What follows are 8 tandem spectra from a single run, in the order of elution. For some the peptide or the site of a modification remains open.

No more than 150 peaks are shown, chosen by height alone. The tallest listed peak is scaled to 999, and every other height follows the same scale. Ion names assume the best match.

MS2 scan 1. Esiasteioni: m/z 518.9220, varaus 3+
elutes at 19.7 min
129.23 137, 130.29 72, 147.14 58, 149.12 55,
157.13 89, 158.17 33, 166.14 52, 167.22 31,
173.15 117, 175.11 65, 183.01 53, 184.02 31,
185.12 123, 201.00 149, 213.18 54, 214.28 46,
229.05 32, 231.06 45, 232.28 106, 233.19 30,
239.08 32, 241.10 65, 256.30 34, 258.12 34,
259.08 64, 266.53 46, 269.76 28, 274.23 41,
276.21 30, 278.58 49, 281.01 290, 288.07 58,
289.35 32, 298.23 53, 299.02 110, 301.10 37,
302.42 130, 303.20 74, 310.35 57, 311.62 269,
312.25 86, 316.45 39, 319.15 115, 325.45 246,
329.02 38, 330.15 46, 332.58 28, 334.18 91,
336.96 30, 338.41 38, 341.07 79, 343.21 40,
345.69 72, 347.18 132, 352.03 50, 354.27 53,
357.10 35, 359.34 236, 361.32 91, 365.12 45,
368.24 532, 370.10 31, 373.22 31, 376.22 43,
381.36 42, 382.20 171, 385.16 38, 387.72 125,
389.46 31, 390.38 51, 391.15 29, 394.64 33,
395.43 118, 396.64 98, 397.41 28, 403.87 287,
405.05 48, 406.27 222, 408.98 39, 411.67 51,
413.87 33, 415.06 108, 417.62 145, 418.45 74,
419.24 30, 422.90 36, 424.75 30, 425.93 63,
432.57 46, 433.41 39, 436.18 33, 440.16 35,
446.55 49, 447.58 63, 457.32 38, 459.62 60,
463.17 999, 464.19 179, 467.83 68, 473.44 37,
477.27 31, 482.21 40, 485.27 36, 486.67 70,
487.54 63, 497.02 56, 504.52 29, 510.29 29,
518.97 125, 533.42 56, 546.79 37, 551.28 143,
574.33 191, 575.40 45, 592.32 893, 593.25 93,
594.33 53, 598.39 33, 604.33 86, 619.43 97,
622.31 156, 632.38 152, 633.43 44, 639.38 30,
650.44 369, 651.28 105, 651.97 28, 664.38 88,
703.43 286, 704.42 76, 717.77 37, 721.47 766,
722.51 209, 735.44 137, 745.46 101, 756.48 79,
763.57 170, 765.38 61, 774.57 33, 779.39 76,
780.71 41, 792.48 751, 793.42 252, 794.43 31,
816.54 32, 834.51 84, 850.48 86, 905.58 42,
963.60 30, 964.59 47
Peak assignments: 175.11: y1; 232.28: y2; 319.15: y3; 406.27: y4; 463.17: y5; 592.32: y6; 721.47: y7; 361.32: y7++; 792.48: y8; 905.58: y9; 166.14: b1; 551.28: b5; 650.44: b6; 763.57: b7; 382.20: b7++; 834.51: b8; 963.60: b9; 157.13: y1-H2O; 574.33: y6-H2O; 347.18: b3-H2O; 632.38: b6-H2O; 464.19: y5 13C; 593.25: y6 13C; 651.28: b6 13C; 722.51: y7 13C; 793.42: y8 13C
ID: (+27.99)-HKAGEVIAEEGSSGR (prob. 80%)

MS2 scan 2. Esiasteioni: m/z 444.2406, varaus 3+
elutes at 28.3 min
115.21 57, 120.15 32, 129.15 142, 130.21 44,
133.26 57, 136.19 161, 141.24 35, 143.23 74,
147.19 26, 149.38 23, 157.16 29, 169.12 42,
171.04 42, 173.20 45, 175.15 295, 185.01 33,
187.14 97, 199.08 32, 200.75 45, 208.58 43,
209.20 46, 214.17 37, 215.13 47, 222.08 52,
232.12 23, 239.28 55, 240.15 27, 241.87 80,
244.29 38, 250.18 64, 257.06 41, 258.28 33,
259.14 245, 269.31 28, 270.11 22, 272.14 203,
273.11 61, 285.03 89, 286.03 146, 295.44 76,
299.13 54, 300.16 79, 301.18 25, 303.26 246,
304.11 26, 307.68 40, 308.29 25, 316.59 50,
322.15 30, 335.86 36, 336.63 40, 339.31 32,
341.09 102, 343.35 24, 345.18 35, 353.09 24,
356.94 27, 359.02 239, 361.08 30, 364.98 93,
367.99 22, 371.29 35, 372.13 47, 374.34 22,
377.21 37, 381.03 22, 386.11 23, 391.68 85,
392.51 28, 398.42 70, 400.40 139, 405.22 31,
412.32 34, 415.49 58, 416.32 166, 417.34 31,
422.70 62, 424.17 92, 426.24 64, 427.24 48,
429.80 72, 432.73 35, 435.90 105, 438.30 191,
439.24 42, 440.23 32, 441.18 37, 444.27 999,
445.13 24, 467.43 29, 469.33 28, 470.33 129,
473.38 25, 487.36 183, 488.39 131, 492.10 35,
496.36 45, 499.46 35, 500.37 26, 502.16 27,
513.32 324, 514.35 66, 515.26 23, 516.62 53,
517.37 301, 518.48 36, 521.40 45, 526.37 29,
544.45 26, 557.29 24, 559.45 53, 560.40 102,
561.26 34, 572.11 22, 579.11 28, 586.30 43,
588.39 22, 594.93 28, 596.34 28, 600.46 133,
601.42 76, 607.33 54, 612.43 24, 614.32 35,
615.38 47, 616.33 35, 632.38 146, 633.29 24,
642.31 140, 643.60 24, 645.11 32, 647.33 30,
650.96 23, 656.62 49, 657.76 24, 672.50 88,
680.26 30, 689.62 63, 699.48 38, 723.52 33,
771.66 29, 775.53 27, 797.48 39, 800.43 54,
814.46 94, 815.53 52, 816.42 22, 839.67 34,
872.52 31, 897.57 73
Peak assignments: 175.15: y1; 303.26: y2; 416.32: y3; 517.37: y4; 632.38: y5; 467.43: y8++; 594.93: y10++; 299.13: b2; 513.32: b4; 642.31: b5; 814.46: b7; 157.16: y1-H2O; 438.30: prec-H2O+++; 417.34: y3 13C; 514.35: b4 13C; 518.48: y4 13C; 633.29: y5 13C; 815.53: b7 13C
ID: (+43.01)-VRVDEGDTIKR (prob. 65%)

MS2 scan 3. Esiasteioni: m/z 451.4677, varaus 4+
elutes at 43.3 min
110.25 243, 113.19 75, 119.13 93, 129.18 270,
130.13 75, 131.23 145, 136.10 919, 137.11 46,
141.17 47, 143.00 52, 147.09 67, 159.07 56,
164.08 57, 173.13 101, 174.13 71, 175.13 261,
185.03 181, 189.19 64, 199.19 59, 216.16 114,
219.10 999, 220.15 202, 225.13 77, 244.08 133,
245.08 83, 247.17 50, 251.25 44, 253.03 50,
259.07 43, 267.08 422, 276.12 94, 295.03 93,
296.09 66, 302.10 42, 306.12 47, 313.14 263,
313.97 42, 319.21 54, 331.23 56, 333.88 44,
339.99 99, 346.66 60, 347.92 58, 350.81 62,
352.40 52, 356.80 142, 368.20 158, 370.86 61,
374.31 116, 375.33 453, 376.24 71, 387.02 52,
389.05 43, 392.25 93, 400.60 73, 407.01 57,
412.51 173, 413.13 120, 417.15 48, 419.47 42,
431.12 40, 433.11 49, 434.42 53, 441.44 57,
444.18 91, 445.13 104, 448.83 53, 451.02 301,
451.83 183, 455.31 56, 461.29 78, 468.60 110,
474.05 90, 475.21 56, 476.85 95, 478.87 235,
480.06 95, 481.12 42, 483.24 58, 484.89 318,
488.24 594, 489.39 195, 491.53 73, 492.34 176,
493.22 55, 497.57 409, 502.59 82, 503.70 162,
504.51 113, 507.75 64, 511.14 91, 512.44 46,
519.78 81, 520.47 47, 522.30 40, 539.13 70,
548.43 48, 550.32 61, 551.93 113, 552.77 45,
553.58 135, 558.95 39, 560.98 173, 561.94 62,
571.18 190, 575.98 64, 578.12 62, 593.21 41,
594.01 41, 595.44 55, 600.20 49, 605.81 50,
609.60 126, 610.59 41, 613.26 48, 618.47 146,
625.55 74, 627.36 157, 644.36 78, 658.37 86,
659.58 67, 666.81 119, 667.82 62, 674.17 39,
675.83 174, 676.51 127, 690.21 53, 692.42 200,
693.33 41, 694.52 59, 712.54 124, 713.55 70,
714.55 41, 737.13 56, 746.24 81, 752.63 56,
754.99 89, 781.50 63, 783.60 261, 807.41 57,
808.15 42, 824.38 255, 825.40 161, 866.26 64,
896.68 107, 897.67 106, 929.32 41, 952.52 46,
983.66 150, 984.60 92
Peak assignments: 175.13: y1; 276.12: y2; 375.33: y3; 488.24: y4; 625.55: y5; 712.54: y6; 783.60: y7; 896.68: y8; 983.66: y9; 492.34: y9++; 560.98: y10++; 618.47: y11++; 675.83: y12++; 484.89: y13+++; 754.99: y14++; 295.03: b2; 511.14: b9++; 658.37: b12++; 267.08: a2; 110.25: immonium H; 136.10: immonium Y; 376.24: y3 13C; 489.39: y4 13C; 713.55: y6 13C; 984.60: y9 13C
ID: YMGTN(+0.98)DHSIASHLVTR (prob. 95%)
PTMs: deamidation on N5
Monoisotopic mass: 1801.8417 Da
Order taken from the database: Y1-M2

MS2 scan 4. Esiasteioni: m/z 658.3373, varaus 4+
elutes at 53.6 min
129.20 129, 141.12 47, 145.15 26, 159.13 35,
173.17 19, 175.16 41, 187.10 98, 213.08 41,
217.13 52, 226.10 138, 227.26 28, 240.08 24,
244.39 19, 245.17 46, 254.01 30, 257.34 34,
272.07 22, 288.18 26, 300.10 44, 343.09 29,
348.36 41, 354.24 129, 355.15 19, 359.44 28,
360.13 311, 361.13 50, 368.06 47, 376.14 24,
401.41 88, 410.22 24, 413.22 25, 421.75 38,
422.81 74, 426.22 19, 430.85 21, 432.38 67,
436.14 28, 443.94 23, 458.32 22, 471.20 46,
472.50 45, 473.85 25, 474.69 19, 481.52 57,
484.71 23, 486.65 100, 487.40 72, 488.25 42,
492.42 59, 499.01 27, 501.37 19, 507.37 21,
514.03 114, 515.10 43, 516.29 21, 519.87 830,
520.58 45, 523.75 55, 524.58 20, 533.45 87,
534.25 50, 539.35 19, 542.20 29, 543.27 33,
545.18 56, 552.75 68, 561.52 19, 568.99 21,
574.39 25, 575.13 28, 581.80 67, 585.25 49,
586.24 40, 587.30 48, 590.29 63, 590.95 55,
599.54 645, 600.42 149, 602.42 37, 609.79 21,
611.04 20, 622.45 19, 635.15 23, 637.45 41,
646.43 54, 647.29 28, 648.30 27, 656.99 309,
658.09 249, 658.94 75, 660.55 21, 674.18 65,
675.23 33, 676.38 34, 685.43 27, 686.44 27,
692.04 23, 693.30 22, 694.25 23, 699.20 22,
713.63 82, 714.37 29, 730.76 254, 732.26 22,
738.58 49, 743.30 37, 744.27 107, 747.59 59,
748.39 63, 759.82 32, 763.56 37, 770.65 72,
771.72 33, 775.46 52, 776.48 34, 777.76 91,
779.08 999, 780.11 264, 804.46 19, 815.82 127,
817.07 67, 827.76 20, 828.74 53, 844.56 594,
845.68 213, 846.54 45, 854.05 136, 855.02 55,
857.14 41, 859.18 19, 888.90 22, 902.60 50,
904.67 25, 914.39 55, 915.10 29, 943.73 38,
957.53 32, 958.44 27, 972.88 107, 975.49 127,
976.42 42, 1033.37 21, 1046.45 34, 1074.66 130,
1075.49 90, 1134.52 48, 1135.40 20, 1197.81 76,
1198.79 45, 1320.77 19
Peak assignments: 175.16: y1; 288.18: y2; 432.38: y4; 533.45: y5; 646.43: y6; 747.59: y7; 844.56: y8; 1197.81: y11; 599.54: y11++; 730.76: y13++; 779.08: y14++; 519.87: y14+++; 744.27: y20+++; 777.76: y21+++; 815.82: y22+++; 854.05: y23+++; 187.10: b2; 401.41: b4; 975.49: b9; 1074.66: b10; 543.27: b5-H2O; 159.13: a2; 647.29: y6 13C; 845.68: y8 13C; 976.42: b9 13C; 1075.49: b10 13C; 1198.79: y11 13C
ID: ADITC(+57.02)NKN(+0.98)GVPFDPQKPTITSGIR (prob. 95%); ADITC(+57.02)N(+0.98)KNGVPFDPQKPTITSGIR (prob. 5%)
PTMs: carbamidomethylation on C5 and deamidation on N8
Monoisotopic mass: 2629.3170 Da
Protein: Serine hydroxymethyltransferase (glyA, A9VYW6)
Location: 351-374
Order taken from the database: C5-G9, F12-D13, P14-K16, S21-G22

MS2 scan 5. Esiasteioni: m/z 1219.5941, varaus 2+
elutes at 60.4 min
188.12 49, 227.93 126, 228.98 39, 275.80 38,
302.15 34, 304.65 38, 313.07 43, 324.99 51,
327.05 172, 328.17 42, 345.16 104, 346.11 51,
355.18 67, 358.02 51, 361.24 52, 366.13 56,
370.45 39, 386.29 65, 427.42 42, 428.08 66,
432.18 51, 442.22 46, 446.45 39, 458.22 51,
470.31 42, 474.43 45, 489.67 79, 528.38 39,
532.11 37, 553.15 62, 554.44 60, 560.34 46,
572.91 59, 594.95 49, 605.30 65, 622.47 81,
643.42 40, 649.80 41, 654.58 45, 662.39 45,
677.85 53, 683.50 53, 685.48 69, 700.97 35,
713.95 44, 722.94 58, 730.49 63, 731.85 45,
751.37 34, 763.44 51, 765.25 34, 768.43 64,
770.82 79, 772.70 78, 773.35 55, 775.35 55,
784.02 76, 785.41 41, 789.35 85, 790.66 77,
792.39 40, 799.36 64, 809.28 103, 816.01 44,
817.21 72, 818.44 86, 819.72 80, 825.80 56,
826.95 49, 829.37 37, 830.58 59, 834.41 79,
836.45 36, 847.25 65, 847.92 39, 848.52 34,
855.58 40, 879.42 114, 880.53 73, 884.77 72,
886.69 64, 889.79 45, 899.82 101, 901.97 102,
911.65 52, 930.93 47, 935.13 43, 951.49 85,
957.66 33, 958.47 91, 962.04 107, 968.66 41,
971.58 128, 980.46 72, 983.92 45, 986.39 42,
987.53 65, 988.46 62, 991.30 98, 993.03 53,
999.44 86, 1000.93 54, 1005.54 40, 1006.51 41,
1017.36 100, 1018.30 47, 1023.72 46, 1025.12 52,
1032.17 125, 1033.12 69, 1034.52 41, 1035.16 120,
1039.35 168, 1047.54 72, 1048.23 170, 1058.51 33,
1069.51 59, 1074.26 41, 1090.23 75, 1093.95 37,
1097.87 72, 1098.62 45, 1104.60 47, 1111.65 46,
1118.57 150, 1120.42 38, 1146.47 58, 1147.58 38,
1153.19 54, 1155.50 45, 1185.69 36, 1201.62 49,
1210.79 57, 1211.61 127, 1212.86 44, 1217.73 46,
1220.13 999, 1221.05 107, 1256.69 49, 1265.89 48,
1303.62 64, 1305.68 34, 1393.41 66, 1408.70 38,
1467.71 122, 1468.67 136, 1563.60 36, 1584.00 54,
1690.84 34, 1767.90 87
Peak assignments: 789.35: y7; 1005.54: y9; 1118.57: y10; 1467.71: y13; 1767.90: y16; 345.16: b3; 458.22: b4; 785.41: b8; 971.58: b10; 768.43: b8-NH3; 643.42: a7; 1210.79: prec-H2O++; 1468.67: y13 13C
ID: (+57.02)-STVIGGVNADYSVLTDKDEAGNR (prob. 30%)

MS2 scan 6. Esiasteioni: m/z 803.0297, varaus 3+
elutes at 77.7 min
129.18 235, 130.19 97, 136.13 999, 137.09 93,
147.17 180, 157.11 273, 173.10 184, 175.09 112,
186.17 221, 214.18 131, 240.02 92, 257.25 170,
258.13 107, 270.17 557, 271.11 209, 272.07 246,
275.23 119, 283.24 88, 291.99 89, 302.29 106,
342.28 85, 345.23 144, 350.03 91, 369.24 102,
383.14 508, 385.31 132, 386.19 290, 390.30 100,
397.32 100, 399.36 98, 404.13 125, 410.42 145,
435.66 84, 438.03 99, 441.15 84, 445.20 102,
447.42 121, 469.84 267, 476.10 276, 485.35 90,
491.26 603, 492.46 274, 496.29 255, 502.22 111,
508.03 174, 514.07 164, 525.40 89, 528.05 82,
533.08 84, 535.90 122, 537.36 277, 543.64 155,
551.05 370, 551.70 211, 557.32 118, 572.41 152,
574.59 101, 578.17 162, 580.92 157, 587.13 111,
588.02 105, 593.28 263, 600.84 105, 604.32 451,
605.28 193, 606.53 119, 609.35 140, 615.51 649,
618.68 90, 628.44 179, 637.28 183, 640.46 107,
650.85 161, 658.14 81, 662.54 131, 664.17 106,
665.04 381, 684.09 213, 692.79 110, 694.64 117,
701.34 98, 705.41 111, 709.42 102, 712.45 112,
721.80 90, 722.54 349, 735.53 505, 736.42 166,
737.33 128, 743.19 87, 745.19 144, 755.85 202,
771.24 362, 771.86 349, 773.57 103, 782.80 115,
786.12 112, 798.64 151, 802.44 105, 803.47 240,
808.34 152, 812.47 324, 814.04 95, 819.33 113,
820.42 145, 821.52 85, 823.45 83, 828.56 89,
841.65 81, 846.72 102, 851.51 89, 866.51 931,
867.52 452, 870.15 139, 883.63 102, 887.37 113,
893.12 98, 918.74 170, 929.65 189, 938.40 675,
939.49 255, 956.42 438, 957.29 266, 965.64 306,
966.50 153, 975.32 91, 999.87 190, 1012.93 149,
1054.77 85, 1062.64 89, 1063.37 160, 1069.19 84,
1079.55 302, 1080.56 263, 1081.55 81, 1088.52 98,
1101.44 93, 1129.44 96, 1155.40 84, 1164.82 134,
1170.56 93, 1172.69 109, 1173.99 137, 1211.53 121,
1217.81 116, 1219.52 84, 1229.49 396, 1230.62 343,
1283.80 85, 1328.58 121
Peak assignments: 147.17: y1; 275.23: y2; 491.26: y4; 604.32: y5; 866.51: y7; 965.64: y8; 1079.55: y9; 637.28: b5; 823.45: b6; 938.40: b7; 469.84: b7++; 1101.44: b8; 1229.49: b10; 615.51: b10++; 1328.58: b11; 665.04: b11++; 721.80: b12++; 771.24: b13++; 386.19: y3-H2O; 735.53: y13++ or y6; 136.13: immonium Y; 605.28: y5 13C; 867.52: y7 13C; 939.49: b7 13C; 966.50: y8 13C; 1080.56: y9 13C; 1230.62: b10 13C
ID: (+57.02)-TPHDEWDYAGVNVMMLSEQK (prob. 30%)

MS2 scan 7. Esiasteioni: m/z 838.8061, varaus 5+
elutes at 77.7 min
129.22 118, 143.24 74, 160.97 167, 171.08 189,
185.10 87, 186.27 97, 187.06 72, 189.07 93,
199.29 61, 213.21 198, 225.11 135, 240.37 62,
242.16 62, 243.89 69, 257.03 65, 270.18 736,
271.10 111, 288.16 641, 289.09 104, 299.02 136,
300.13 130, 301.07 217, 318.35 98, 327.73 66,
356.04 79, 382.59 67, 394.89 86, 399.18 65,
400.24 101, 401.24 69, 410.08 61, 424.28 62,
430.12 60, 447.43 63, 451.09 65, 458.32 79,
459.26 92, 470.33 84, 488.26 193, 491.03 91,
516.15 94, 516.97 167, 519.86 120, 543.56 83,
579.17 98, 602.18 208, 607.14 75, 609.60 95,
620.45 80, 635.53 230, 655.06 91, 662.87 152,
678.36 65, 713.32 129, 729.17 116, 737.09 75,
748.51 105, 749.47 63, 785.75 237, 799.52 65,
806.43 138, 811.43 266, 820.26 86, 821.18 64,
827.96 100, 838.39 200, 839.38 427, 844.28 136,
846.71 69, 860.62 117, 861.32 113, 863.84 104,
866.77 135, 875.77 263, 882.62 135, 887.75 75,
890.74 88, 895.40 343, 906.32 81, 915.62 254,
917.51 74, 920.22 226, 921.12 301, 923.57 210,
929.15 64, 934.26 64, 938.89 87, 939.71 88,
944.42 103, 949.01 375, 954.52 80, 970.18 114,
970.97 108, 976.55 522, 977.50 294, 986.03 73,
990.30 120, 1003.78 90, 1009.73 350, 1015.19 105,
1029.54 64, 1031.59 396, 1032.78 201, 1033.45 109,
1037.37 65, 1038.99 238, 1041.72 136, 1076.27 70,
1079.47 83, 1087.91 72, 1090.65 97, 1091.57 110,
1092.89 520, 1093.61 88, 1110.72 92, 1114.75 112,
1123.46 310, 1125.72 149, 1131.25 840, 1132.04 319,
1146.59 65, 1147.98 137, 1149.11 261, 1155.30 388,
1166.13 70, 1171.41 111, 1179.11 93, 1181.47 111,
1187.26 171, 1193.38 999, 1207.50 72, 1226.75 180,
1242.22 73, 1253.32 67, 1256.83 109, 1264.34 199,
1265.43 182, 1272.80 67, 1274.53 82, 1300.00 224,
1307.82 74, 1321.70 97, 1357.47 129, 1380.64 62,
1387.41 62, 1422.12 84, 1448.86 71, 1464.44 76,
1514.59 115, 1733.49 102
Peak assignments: 488.26: y4; 635.53: y5; 318.35: y5++; 748.51: y6; 1031.59: y8; 1146.59: y9; 1274.53: y10; 799.52: y12++; 785.75: y19+++; 866.77: y21+++; 976.55: y24+++; 1092.89: y27+++; 1131.25: y28+++; 1193.38: y30+++; 189.07: b2; 288.16: b3; 458.32: b5; 915.62: b10; 400.24: y3-NH3; 470.33: y4-H2O; 917.51: y7-NH3; 171.08: b2-H2O; 270.18: b3-H2O; 749.47: y6 13C; 1032.78: y8 13C
ID: STVIGGVN(+0.98)ADYSVLTDKDEAGNRQTHWQDPWLFAQNR (prob. 45%); STVIGGVNADYSVLTDKDEAGN(+0.98)RQTHWQDPWLFAQNR (prob. 25%); STVIGGVNADYSVLTDKDEAGNRQ(+0.98)THWQDPWLFAQNR (prob. 10%)
Protein: CoA ester lyase (mclA, P71503)
Location: 176-212

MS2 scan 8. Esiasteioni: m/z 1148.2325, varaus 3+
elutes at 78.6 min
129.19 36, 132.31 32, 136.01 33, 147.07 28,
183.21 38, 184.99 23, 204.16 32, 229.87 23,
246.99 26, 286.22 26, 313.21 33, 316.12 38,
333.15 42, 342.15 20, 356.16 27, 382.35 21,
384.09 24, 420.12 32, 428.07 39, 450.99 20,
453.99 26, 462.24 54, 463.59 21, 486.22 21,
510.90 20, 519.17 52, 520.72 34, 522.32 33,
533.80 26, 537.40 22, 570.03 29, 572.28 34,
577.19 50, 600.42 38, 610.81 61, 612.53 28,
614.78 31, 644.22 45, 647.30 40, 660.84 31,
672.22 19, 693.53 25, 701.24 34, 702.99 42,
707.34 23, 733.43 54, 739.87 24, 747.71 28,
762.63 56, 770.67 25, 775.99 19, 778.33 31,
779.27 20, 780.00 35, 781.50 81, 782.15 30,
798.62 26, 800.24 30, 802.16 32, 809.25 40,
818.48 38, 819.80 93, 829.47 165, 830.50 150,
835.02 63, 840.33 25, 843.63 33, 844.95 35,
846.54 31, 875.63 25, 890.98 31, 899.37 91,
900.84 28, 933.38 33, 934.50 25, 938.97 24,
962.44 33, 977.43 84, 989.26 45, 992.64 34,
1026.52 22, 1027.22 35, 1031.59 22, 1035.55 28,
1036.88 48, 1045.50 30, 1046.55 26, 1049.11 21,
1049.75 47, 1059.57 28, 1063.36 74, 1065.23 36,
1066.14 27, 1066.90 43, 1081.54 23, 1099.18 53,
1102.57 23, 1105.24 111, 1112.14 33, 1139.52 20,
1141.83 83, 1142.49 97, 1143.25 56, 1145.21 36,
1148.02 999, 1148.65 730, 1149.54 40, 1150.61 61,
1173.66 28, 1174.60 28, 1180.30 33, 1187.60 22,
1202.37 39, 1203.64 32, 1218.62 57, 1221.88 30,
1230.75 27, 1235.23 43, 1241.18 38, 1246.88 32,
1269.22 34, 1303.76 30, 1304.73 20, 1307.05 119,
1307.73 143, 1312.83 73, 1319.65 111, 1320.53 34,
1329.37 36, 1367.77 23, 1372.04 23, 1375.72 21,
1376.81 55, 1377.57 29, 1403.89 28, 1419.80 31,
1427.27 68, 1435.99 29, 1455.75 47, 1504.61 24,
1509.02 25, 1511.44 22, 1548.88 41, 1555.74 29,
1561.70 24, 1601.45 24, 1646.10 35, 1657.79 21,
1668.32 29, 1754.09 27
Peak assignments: 147.07: y1; 333.15: y2; 462.24: y3; 519.17: y4; 733.43: y6; 1112.14: y20++; 1218.62: y23++; 1312.83: y25++; 1376.81: y26++; 1427.27: y27++; 1509.02: y28++; 1601.45: y30++; 1657.79: y31++; 313.21: b3; 610.81: b12++; 1319.65: b13; 1307.05: b25++; 1555.74: b30++; 129.19: y1-H2O; 1203.64: b12-NH3; 1548.88: b15-NH3; 1142.49: prec-H2O+++; 136.01: immonium Y
ID: KLANYTQMGGGVVVFSLDGKGPYDDPN(+0.98)VGEWK (prob. 35%)

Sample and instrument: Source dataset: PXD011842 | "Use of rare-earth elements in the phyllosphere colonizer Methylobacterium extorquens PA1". Origin (species): Methylorubrum extorquens PA1. The study examines how rare-earth elements such as La3+ regulate methanol dehydrogenases and other proteins in the phyllosphere bacterium Methylobacterium extorquens PA1. Proteomes of bacteria recovered from Arabidopsis thaliana leaves (in planta) were compared with those of bacteria grown on plates, and La3+-regulated proteins were identified in defined media. Cells lysed in 8 M urea by sonication, reduced with TCEP, alkylated with iodoacetamide, trypsin-digested, C18-desalted; nanoLC on a 50 cm EASY-Spray C18 column, Orbitrap Fusion DDA top-speed with HCD and ion-trap MS2. Sample conditions: strain: PA1; material: bacterial cells. The digesting enzyme was trypsin. Fragment spectra were generated by HCD and measured on Orbitrap Fusion. MS2 resolution: low (0.5 m/z tolerance).